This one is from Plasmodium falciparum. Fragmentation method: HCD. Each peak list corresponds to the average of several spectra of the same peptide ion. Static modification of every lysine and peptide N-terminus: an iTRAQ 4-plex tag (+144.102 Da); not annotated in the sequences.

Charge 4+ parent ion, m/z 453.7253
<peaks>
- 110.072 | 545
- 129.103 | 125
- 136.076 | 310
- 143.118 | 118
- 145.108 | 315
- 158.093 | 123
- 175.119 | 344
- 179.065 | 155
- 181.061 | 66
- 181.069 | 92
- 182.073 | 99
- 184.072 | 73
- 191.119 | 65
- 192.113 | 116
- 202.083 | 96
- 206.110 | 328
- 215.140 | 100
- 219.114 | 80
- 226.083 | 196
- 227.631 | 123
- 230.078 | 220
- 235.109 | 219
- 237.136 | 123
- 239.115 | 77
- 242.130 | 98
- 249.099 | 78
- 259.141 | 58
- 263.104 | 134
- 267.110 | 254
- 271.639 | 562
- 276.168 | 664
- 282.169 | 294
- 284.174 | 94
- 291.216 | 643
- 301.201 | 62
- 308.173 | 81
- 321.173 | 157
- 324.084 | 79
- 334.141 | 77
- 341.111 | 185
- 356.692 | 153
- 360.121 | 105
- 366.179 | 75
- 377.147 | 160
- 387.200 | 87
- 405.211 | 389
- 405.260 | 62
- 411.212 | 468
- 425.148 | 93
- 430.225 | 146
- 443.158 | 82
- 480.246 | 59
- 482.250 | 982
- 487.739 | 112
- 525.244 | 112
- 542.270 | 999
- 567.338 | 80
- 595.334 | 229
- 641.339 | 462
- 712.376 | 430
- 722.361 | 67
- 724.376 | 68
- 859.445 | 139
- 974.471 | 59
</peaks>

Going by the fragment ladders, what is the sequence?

The neutral mass calculated from the precursor m/z 453.7253 and charge 4+ is 1810.872 Da.

The y ladder begins at 19.018 (water plus a proton) and is read from the C-terminus:
y1 175.119: +156.101 = R
y2 276.168: +101.049 = T
y3 405.211: +129.043 = E
y4 542.270: +137.059 = H
y5 641.339: +99.069 = V
y6 712.376: +71.037 = A
y7 859.445: +147.069 = F
y8 974.471: +115.026 = D
Spacing between the final y ion and MH+: 837.41 = an open gap

Take a proton (1.007) as the start and read the b series from the N-terminus:
b1 282.169: +281.162 = H with the terminal +144.10
b2 411.212: +129.043 = E
b3 482.250: +71.038 = A
b4 595.334: +113.084 = L/I
b5 724.376: +129.042 = E

b 724.376 plus y 974.471 differs from the neutral mass plus two protons by 114.04 = N

HEALENDFAVHETR matches; calculated mass 1810.872 Da. Caveat: nothing in these steps tells L from I.

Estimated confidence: 0.99
Annotation: 110.072: Imm-H; 145.108: tag ion; 158.093: y1-NH3; 175.119: y1; 191.119: internal-FA-CO; 202.083: internal-ND-CO; 206.110: b2(2+); 219.114: internal-FA; 230.078: internal-ND; 235.109: internal-DF-CO; 237.136: internal-VH; 239.115: internal-HE-CO; 249.099: internal-HE-H2O; 259.141: y2-NH3; 263.104: internal-DF; 267.110: internal-HE; 271.639: y4(2+); 276.168: y2; 282.169: b1; 308.173: internal-AVH; 321.173: y5(2+); 334.141: internal-DFA; 356.692: y6(2+); 366.179: internal-VHE; 377.147: internal-NDF; 387.200: y3-H2O; 405.211: y3; 411.212: b2; 430.225: y7(2+); 482.250: b3; 487.739: y8(2+); 525.244: y4-NH3; 542.270: y4; 567.338: a4; 595.334: b4; 641.339: y5; 712.376: y6; 724.376: b5; 859.445: y7; 974.471: y8